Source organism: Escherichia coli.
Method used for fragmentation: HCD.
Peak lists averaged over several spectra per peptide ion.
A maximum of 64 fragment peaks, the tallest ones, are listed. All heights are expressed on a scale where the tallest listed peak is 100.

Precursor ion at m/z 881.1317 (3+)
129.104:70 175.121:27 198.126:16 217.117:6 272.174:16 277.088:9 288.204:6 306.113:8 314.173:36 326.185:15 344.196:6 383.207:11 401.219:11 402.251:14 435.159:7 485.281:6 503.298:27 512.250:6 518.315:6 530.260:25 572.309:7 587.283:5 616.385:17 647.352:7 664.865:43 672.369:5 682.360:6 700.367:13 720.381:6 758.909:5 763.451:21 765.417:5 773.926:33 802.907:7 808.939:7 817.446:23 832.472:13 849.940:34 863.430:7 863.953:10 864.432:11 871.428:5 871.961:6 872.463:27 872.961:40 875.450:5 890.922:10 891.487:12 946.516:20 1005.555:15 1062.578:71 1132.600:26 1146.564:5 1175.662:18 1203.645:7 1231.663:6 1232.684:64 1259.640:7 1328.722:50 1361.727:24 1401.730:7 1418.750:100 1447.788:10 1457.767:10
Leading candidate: E(-18.01)VAILGVSKSAM(+15.99)EPVWNGKEFVPR
Confidence in the match: 90%
Next best: none
PTMs: cyclisation to pyroglutamate on E1 and oxidation on M12 | Calculated monoisotopic mass: 2640.3734 Da | Matched intensity: 24% | Order not shown by the fragments: E1-A11, G18-K19, F21-V22
Interpreted peaks: y1 175.121 | y2 272.174 | y4 518.315 | y5 647.352 | y7 832.472 | y8 946.516 | y9 1132.600 | y10 1231.663 | y11 1328.722 | y11^2 664.865 | y12 1457.767 | y13^2 802.907 | y12-H2O^2 720.381 | SAM(+15.99) internal 306.113 | FVP internal 344.196 | PVW internal 383.207 | SAM(+15.99)E internal 435.159 | EPVW internal 512.250